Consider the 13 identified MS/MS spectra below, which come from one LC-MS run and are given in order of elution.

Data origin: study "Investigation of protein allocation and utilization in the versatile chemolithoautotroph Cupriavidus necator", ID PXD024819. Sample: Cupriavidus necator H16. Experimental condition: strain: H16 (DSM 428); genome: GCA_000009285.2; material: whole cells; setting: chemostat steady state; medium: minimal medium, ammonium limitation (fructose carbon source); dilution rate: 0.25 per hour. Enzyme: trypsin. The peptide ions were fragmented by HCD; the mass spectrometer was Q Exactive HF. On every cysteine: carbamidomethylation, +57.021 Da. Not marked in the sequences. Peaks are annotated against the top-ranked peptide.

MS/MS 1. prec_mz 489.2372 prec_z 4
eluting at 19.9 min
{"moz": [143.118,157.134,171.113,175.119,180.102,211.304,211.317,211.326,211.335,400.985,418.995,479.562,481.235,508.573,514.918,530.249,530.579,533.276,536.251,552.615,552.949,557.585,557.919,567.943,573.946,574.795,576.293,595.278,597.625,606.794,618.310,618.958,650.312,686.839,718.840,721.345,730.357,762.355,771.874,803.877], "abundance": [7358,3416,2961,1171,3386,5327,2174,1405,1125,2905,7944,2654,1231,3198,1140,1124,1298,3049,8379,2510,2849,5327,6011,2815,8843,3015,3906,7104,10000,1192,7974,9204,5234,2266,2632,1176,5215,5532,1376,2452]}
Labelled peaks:
y(1) +R: 175.119
y(10)++: 533.276
y(11)++ +M[Oxidation]: 606.794
y(12)++ +S: 650.312
y(13)++ +H: 718.840
y(13)+++: 479.562
y(14)++ +S: 762.355
y(14)+++: 508.573
y(15)+++ +M[Oxidation]: 557.585
y(16)+++ +L: 595.278
y(17)+++ +A: 618.958
b(2) +VA: 171.113
y(11)-CH4SO++: 574.795
y(12)-CH4SO++: 618.310
y(13)-CH4SO++: 686.839
y(14)-CH4SO++: 730.357
a(2): 143.118
y(15)+++ isotope: 557.919
Best match: VALM[Oxidation]SHSM[Oxidation]FGSSTRPSAR (0.99)
Mass error: +0.0 ppm | Bonds covered: 9 of 17 | Species: Cupriavidus necator

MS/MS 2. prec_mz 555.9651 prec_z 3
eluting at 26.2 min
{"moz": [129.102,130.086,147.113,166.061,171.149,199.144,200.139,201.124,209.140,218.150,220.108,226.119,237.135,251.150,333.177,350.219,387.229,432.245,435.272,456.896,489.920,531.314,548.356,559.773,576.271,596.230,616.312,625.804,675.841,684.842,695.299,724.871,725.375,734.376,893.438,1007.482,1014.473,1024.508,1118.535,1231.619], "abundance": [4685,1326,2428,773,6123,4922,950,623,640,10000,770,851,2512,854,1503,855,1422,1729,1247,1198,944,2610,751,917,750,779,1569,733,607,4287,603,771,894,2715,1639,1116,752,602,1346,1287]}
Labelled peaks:
y(1) +K: 147.113
y(2) +A: 218.150
y(3) +D: 333.177
y(4) +V: 432.245
y(5) +V: 531.314
y(7)++ +NK: 387.229
y(10) +DDD: 1118.535
y(10)++: 559.773
y(11) +L: 1231.619
y(11)++: 616.312
y(12)++ +H: 684.842
y(12)+++: 456.896
y(13)++ +V: 734.376
y(13)+++: 489.920
b(2) +VV: 199.144
b(4) +VH: 435.272
b(5) +L: 548.356
b(8) +DDD: 893.438
b(9) +N: 1007.482
b(13)++: 724.871
y(1)-H2O: 129.102
y(1)-NH3: 130.086
y(2)-H2O: 200.139
y(2)-NH3: 201.124
y(12)-H2O++: 675.841
y(13)-H2O++: 725.375
a(2): 171.149
int. VH-CO: 209.140
int. VH: 237.135
int. HL: 251.150
int. VHL: 350.219
Best match: VVVHLDDDNKVVDAK (0.99)
Mass error: +0.1 ppm | Bonds covered: 11 of 14 | Species: Cupriavidus necator

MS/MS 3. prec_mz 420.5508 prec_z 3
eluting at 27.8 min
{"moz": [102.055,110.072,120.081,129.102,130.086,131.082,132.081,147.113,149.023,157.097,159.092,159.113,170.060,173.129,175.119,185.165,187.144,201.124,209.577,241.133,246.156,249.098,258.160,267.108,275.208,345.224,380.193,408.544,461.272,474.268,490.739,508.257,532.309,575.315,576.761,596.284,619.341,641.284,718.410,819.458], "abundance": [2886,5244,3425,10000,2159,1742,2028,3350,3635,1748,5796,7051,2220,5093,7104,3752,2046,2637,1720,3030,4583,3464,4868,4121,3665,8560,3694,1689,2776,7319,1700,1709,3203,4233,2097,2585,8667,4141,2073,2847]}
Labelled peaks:
y(1) +R: 175.119
y(2) +A: 246.156
y(3) +V: 345.224
y(4) +E: 474.268
y(5) +T: 575.315
b(2) +EH: 267.108
b(3) +I: 380.193
b(2)-H2O: 249.098
b(5)-H2O: 596.284
a(1): 102.055
imm(H): 110.072
imm(F): 120.081
Best match: EHIFSATEVAR (0.99)
Mass error: -0.0 ppm | Bonds covered: 7 of 10 | Species: Cupriavidus necator
Likely co-fragmented peptide: WVGVTVSAADKK (3+), giving y(1) 147.113, y(2) 275.208, y(4) 461.272, y(5) 532.309, y(6) 619.341, y(7) 718.410, y(8) 819.458

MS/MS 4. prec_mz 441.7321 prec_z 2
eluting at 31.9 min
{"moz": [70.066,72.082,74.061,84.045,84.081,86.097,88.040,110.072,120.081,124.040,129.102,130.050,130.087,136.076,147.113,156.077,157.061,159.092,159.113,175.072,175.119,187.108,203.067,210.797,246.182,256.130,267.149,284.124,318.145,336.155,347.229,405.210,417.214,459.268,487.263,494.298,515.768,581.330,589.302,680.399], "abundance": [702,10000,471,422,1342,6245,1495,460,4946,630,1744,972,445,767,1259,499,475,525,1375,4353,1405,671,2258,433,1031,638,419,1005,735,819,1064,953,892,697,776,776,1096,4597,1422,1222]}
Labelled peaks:
y(1) +K: 147.113
y(2) +V: 246.182
y(3) +T: 347.229
y(4) +F: 494.298
y(5) +S: 581.330
y(6) +V: 680.399
b(2) +DS: 203.067
y(1)-H2O: 129.102
y(1)-NH3: 130.087
b(3)-H2O: 284.124
a(1): 88.040
a(2): 175.072
int. SV-CO: 159.113
int. SV: 187.108
int. SFT-H2O: 318.145
int. SFT: 336.155
imm(V): 72.082
imm(T): 74.061
imm(K-NH3): 84.081
imm(F): 120.081
Best match: DSVSFTVK (0.99)
Mass error: +0.2 ppm | Bonds covered: 6 of 7 | Species: Cupriavidus necator

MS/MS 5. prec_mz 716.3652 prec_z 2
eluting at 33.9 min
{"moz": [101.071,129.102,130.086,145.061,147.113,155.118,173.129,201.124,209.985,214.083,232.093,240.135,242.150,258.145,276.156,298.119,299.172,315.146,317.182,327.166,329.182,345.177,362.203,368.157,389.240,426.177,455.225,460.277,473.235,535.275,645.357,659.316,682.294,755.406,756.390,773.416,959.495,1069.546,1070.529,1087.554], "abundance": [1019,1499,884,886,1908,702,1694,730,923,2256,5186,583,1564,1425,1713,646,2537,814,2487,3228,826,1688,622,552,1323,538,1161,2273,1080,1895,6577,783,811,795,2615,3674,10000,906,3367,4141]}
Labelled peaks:
y(1) +K: 147.113
y(2) +E: 276.156
y(3) +L: 389.240
y(4) +A: 460.277
y(6) +GQ: 645.357
y(7) +Q: 773.416
y(8) +W: 959.495
y(9) +Q: 1087.554
b(2) +SG: 145.061
b(3) +S: 232.093
b(4) +I: 345.177
b(5) +Q: 473.235
b(6) +W: 659.316
y(1)-H2O: 129.102
y(1)-NH3: 130.086
y(2)-H2O: 258.145
y(7)-H2O: 755.406
y(7)-NH3: 756.390
y(9)-H2O: 1069.546
y(9)-NH3: 1070.529
y(9)-H2O++: 535.275
b(3)-H2O: 214.083
b(4)-H2O: 327.166
b(5)-H2O: 455.225
a(4): 317.182
int. SI-CO: 173.129
int. SI: 201.124
int. IQ: 242.150
int. QW: 315.146
int. SIQ: 329.182
imm(Q): 101.071
Best match: SGSIQWQGQALEK (0.99)
Mass error: +0.3 ppm | Bonds covered: 10 of 12 | Species: Cupriavidus necator

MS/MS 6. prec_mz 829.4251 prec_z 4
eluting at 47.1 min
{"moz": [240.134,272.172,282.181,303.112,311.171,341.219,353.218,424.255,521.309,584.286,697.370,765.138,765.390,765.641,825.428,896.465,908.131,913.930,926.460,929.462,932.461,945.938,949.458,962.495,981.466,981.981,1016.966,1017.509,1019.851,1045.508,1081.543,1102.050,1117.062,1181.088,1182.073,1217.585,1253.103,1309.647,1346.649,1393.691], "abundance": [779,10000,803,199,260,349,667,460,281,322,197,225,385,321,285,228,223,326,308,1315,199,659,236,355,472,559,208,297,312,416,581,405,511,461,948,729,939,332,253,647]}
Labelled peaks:
y(2) +PR: 272.172
y(17)++: 932.461
y(19)++ +AV: 1017.509
y(21)++ +GA: 1081.543
y(22)++ +A: 1117.062
y(23)++ +Q: 1181.088
y(24)+++ +L: 825.428
y(30)+++: 1019.851
y(30)++++: 765.138
b(3)-H2O: 240.134
b(6)-H2O: 521.309
int. PAI: 282.181
int. AAC: 303.112
int. PAIA: 353.218
int. PAIAA: 424.255
int. PAIAAC: 584.286
y(30)++++ isotope: 765.390
y(30)++++ 2nd isotope: 765.641
Best match: ASVPAIAACLQAGAAVM[Oxidation]VTSHLGRPQEGAPDPR (0.90)
Mass error: +1.6 ppm | Bonds covered: 8 of 32

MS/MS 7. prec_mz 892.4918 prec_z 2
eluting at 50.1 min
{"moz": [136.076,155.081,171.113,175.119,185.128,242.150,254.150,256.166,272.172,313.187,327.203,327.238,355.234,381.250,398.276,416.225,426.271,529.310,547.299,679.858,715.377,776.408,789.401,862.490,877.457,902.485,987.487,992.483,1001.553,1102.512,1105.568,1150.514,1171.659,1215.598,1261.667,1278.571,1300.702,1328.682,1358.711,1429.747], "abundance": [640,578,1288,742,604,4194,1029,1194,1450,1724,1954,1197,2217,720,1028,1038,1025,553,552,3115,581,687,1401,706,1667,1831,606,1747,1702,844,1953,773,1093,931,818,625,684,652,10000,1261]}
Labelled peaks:
y(1) +R: 175.119
y(7): 776.408
y(8) +T: 877.457
y(9) +D: 992.483
y(10) +I: 1105.568
y(12) +GV: 1261.667
y(13) +P: 1358.711
y(13)++: 679.858
y(14) +A: 1429.747
y(14)++: 715.377
b(2) +AV: 171.113
b(3) +A: 242.150
b(4) +L: 355.234
b(5) +A: 426.271
a(4): 327.238
a(5): 398.276
int. PG: 155.081
int. AL: 185.128
int. PGV: 254.150
int. ALA: 256.166
Best match: AVALAPGVIDTGMQATIR (0.99)
Mass error: +1.6 ppm | Bonds covered: 10 of 17 | Species: Cupriavidus necator

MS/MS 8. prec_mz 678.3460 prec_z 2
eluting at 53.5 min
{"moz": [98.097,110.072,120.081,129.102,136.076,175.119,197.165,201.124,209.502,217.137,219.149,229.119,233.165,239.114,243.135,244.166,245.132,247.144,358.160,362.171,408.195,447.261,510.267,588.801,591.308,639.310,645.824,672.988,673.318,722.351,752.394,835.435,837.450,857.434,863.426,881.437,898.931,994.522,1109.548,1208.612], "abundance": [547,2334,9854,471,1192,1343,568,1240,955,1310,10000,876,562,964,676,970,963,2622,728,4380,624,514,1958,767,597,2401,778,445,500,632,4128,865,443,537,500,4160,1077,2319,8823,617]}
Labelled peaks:
y(1) +R: 175.119
y(4) +SFT: 510.267
y(5) +E: 639.310
y(6) +L: 752.394
y(7) +E: 881.437
y(8) +L: 994.522
y(9) +D: 1109.548
y(10) +V: 1208.612
b(2) +FV: 247.144
b(3) +D: 362.171
y(7)-H2O: 863.426
a(2): 219.149
int. DL-CO: 201.124
int. DL: 229.119
int. LE: 243.135
int. DLE: 358.160
imm(F): 120.081
Best match: FVDLELESFTR (0.99)
Mass error: +0.4 ppm | Bonds covered: 8 of 10 | Species: Cupriavidus necator
Likely co-fragmented peptide: MIYILMGVSGSGK (2+), giving b(2) 245.132, b(3) 408.195, y(7) 591.308, y(8) 722.351, y(9) 835.435

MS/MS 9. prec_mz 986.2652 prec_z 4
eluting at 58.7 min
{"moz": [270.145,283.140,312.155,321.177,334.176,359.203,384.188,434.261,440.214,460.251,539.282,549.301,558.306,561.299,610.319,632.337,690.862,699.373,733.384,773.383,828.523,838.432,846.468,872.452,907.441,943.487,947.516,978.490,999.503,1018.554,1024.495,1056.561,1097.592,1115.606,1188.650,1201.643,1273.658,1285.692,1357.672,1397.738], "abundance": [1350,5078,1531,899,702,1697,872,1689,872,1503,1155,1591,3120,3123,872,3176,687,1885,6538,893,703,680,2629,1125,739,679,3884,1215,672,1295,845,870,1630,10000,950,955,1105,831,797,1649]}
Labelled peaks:
y(3) +PSR: 359.203
y(4) +T: 460.251
y(5) +T: 561.299
y(6) +A: 632.337
y(7) +T: 733.384
y(8) +L: 846.468
y(9) +T: 947.516
y(10) +A: 1018.554
y(11) +P: 1115.606
y(11)++: 558.306
y(14) +PGQ: 1397.738
y(14)++: 699.373
b(3) +GIY: 334.176
b(8): 773.383
b(9) +V: 872.452
b(10) +A: 943.487
b(14): 1357.672
y(11)-H2O: 1097.592
y(11)-H2O++: 549.301
y(14)-NH3++: 690.862
int. PAT: 270.145
int. PGQ: 283.140
int. PVD: 312.155
int. TPGQ: 384.188
int. PVDGA: 440.214
int. PVDGAV: 539.282
Best match: GIYPVDGAVALDGEPLPAEHMVVLTPGQPATLTATTPSR (0.90)
Mass error: +1.8 ppm | Bonds covered: 15 of 38 | Species: Cupriavidus necator

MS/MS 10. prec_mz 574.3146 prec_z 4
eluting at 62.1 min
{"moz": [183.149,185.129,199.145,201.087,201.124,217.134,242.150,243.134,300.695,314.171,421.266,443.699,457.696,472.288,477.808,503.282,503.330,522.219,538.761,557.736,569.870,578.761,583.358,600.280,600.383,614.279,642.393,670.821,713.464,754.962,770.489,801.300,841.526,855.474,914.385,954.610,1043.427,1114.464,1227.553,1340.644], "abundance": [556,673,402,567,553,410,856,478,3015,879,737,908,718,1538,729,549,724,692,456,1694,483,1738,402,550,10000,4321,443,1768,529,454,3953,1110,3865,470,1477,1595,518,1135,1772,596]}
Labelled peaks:
y(4): 503.330
y(5) +P: 600.383
y(5)++: 300.695
y(6) +L: 713.464
y(7) +G: 770.489
y(8) +A: 841.526
y(8)++: 421.266
y(9) +L: 954.610
y(9)++: 477.808
y(11)++ +AL: 569.870
b(7): 801.300
b(8) +I: 914.385
b(8)++: 457.696
b(10)++ +LE: 578.761
b(11) +A: 1227.553
b(11)++: 614.279
b(12) +L: 1340.644
b(12)++: 670.821
y(5)-NH3: 583.358
a(2): 201.124
int. AL: 185.129
int. EA: 201.087
int. AGI: 242.150
int. LE: 243.134
int. LEA: 314.171
Best match: IDM[Oxidation]CHAGILEALLAGLPSIRK (0.98)
Mass error: +0.3 ppm | Bonds covered: 10 of 20 | Species: Cupriavidus necator

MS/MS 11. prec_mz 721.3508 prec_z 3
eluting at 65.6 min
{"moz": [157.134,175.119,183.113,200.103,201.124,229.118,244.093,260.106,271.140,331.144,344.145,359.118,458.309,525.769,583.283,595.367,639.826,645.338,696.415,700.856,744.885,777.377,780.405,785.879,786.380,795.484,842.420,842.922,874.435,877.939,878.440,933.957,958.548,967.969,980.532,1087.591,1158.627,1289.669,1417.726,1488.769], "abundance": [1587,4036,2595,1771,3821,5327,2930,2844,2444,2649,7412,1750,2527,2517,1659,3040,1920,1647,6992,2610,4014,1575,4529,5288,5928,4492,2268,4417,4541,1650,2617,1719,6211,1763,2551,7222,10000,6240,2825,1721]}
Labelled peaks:
y(1) +R: 175.119
y(4) +AVL: 458.309
y(5) +H: 595.367
y(6) +T: 696.415
y(7) +V: 795.484
y(8) +Y: 958.548
y(9) +E: 1087.591
y(10) +A: 1158.627
y(11) +M: 1289.669
y(11)++: 645.338
y(12) +Q: 1417.726
y(13) +A: 1488.769
y(13)++: 744.885
y(14)++ +A: 780.405
y(16)++ +GM: 874.435
b(2) +LD: 229.118
b(3) +D: 344.145
y(12)-NH3++: 700.856
a(2): 201.124
int. AQ: 200.103
int. DAG: 244.093
int. QM: 260.106
int. AAQ: 271.140
int. AQM: 331.144
int. DDAG: 359.118
Best match: LDDAGMAAQMAEYVTHAVLR (0.99)
Mass error: +0.4 ppm | Bonds covered: 15 of 19 | Species: Cupriavidus necator

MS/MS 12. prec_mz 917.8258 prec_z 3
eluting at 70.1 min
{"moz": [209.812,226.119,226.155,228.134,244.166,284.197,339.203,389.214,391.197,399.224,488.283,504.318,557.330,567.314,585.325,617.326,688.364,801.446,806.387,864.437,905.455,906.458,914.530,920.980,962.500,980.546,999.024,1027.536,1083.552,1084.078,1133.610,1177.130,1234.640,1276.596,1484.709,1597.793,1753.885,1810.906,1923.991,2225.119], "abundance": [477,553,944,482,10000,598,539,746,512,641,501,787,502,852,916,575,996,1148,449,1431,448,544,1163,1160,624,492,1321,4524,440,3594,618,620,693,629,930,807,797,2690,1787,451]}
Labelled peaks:
y(2) +PK: 244.166
y(19)++: 864.437
y(20)++ +L: 920.980
y(22)++ +GV: 999.024
y(23)++ +G: 1027.536
y(24)++ +L: 1084.078
y(25)++ +V: 1133.610
y(26)++ +S: 1177.130
y(27)++ +D: 1234.640
b(3) +GLL: 284.197
b(4) +D: 399.224
b(6) +SV: 585.325
y(2)-H2O: 226.155
b(6)-H2O: 567.314
a(6): 557.330
int. LGG: 228.134
Best match: GLLDSVLGGVLGQLGGARGEAGSTGGLDPK (0.90)
Mass error: -0.3 ppm | Bonds covered: 9 of 29 | Species: Cupriavidus necator

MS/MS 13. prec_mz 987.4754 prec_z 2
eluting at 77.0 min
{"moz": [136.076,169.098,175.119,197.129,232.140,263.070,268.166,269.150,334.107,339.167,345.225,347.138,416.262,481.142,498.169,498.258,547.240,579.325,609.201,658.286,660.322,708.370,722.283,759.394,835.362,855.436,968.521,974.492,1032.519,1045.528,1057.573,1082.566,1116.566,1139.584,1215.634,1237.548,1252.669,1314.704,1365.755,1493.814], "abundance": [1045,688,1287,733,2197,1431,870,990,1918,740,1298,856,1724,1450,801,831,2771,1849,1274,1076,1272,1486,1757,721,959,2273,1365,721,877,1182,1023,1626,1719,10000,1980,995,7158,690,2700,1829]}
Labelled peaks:
y(1) +R: 175.119
y(2) +G: 232.140
y(3) +L: 345.225
y(4) +A: 416.262
y(5) +Y: 579.325
y(6) +E: 708.370
y(7) +F: 855.436
y(8) +L: 968.521
y(9) +N: 1082.566
y(10) +G: 1139.584
y(11) +L: 1252.669
y(12) +L: 1365.755
y(13) +Q: 1493.814
b(2) +DM[Oxidation]: 263.070
b(3) +A: 334.107
b(4) +M[Oxidation]: 481.142
b(5) +Q: 609.201
b(6) +L: 722.283
b(7) +L: 835.362
b(6)-CH4SO: 658.286
int. AM[Oxidation]Q: 347.138
imm(Y): 136.076
Best match: DM[Oxidation]AM[Oxidation]QLLGNLFEYALGR (0.99)
Mass error: -1.2 ppm | Bonds covered: 15 of 16 | Species: Cupriavidus necator